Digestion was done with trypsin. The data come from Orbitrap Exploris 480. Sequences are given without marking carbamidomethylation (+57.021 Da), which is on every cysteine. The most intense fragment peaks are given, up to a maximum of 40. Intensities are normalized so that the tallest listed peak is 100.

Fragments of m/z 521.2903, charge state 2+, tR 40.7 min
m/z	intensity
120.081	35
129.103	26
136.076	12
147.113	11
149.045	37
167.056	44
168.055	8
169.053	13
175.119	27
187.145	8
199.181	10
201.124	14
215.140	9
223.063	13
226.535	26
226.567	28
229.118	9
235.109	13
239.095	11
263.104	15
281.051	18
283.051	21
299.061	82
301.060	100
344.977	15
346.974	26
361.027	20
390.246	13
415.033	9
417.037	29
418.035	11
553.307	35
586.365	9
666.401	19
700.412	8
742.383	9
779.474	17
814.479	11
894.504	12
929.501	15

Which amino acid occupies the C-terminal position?
Arginine, R.

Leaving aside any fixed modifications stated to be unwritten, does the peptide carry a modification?
Negative.

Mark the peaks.
120.08 = F immonium, 136.08 = Y immonium, 175.12 = y1, 235.11 = a2, 263.10 = b2, 390.25 = y3, 553.31 = y4, 666.40 = y5, 779.47 = y6, 894.50 = y7

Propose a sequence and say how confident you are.
- FDLLYSKR, probability 0.99

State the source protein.
Tubulin alpha chain (DAEQUDRAFT_722701, A0A165SVD7, Daedalea quercina), residues 394 to 401; it is shared, with other genes numbering 3.

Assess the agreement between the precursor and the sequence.
Calculated m/z 521.2900 implies an error of +0.5 ppm.

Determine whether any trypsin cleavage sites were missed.
1; cleavage was missed after K7.